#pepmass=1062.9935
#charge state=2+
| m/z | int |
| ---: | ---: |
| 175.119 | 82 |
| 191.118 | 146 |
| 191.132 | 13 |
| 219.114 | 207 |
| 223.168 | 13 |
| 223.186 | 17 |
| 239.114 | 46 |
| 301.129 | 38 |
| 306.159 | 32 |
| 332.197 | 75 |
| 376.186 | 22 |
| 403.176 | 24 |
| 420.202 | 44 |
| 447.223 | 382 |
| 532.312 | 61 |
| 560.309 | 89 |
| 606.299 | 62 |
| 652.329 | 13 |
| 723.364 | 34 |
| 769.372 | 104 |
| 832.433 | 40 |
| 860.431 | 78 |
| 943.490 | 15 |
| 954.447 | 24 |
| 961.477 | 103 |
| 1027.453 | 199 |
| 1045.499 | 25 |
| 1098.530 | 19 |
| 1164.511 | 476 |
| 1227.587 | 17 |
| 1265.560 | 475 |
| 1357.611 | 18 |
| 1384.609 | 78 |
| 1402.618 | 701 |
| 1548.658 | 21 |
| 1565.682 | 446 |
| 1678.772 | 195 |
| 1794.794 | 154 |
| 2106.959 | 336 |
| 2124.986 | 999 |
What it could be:
1. AFLDIYHTHEEYSVNMR | near certain, 99%
Modified residues: none | Chemical formula: C95H137N25O29S | Cleavages seen: 14 of 16 | Protein's organism: Nitrososphaera viennensis | Neutral mass: 2123.972 Da | Order not shown by the fragments: A1-F2, S13-V14
Peaks accounted for: parent (2124.99) | y11 (1402.62) | y9 (1164.51) | y10 (1265.56) | y12 (1565.68) | b4 (447.22) | b2 (219.11) | y8 (1027.45) | y13 (1678.77) | a2 (191.12) | y6 (769.37) | b8 (961.48) | b5 (560.31) | y1 (175.12) | b7 (860.43) | y11-H2O (1384.61) | b3 (332.20) | y5 (606.30) | a5 (532.31) | int HT (239.11) | y3 (420.20) | a7 (832.43) | int YH (301.13) | b6 (723.36) | y2 (306.16) | y3-NH3 (403.18) | int FLD (376.19) | y12-NH3 (1548.66) | b9 (1098.53) | b10 (1227.59)

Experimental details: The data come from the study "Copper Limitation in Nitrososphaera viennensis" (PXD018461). Organism: Nitrososphaera viennensis EN76. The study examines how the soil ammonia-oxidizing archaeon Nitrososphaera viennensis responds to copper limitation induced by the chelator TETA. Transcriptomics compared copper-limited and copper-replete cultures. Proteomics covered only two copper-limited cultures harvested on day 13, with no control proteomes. The sample: strain: EN76; material: cells; treatment: copper limitation (TETA chelator); time: 13 days; extract: TRIzol protein extract. The protease used was trypsin. The peptides were measured on Q Exactive Plus. Fragments with a clear isotope pattern were recalculated as singly charged ions.